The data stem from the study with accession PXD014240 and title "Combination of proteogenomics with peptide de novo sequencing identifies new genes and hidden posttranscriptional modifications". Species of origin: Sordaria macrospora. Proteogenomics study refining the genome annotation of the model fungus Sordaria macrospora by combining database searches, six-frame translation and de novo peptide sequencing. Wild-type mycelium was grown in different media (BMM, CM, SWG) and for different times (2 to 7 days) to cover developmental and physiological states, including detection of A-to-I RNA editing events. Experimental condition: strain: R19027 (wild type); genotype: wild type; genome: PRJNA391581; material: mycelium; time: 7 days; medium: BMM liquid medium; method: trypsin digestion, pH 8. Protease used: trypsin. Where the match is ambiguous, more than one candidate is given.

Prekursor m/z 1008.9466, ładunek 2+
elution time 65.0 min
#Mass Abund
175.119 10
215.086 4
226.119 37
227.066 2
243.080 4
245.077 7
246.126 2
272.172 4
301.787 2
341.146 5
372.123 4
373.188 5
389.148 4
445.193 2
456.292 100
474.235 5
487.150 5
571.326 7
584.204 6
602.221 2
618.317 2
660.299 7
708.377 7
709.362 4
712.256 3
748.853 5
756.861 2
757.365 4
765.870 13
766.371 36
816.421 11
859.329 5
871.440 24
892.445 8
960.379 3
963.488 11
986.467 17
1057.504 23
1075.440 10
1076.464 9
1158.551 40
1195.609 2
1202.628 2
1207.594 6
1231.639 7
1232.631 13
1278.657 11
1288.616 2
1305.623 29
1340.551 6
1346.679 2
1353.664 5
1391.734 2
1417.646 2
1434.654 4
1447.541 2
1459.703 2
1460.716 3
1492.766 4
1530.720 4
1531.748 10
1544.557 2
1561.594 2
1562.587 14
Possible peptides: {"C(pyrocam)VEDPQFTADYHDPALR": "75%"}
Precursor neutral mass: 2015.879 Da
Fragment assignments:
175.119,y1
215.086,a2
226.119,internal PQ
227.066,internal ED-H2O
243.080,b2
245.077,internal ED
341.146,internal DPQ
372.123,b3
373.188,internal PQF
456.292,y4
474.235,internal PQFT
487.150,b4
571.326,y5
584.204,b5
660.299,internal PQFTAD
708.377,y6
712.256,b6
756.861,y13-H2O++
757.365,y13-NH3++
765.870,y13++
859.329,b7
871.440,y7
960.379,b8
986.467,y8
1057.504,y9
1158.551,y10
1305.623,y11
1530.720,y13
1544.557,b13-NH3
1561.594,b13